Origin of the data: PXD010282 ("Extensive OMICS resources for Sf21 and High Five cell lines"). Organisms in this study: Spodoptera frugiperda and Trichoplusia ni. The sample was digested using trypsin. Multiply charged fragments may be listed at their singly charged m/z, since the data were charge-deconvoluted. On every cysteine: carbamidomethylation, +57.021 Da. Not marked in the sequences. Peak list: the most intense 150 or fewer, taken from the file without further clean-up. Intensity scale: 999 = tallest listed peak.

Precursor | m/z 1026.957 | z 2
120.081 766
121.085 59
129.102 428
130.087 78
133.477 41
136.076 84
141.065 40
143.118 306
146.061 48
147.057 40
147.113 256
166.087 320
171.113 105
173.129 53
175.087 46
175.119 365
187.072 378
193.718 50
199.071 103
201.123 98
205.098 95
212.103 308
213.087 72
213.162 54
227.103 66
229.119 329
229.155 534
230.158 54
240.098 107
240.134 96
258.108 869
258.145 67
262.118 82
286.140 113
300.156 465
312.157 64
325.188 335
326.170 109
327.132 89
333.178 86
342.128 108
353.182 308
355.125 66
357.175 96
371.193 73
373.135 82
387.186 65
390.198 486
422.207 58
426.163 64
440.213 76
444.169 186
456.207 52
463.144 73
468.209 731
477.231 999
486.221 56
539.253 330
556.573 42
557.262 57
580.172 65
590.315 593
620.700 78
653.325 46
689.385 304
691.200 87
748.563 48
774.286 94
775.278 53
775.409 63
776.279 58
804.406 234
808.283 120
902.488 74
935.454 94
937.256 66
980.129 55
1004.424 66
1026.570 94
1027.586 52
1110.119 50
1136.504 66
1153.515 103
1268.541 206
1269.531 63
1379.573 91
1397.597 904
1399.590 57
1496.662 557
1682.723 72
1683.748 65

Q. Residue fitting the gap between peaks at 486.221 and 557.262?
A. The match is alanine (A): gap 71.041, residue mass 71.037.

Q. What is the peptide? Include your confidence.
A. EGALDAVEDW(+31.99)MDVLSGGEK
Conf.: very likely, 90%

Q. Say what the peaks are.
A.
  129.10 y1-H2O
  130.09 y1-NH3
  143.12 int(AV-CO)
  147.11 y1
  171.11 int(AV)
  173.13 int(LS-CO)
  187.07 b2
  201.12 int(LS)
  213.16 int(VL)
  229.12 int(LD)
  240.10 b3-H2O
  258.11 b3
  258.15 y2-H2O
  286.14 int(DAV)
  300.16 int(ALD)
  333.18 y3
  353.18 b4-H2O
  357.18 int(GALD)
  371.19 b4
  390.20 y4
  463.14 int(EDW(+31.99))
  468.21 b5-H2O
  477.23 y5
  486.22 b5
  539.25 b6-H2O
  557.26 b6
  580.17 int(DW(+31.99)MD)
  590.32 y6
  689.39 y7
  804.41 y8
  935.45 y9
  1136.50 y10-NH3
  1153.52 y10
  1268.54 y11
  1379.57 y12-H2O
  1397.60 y12
  1496.66 y13
  1682.72 y15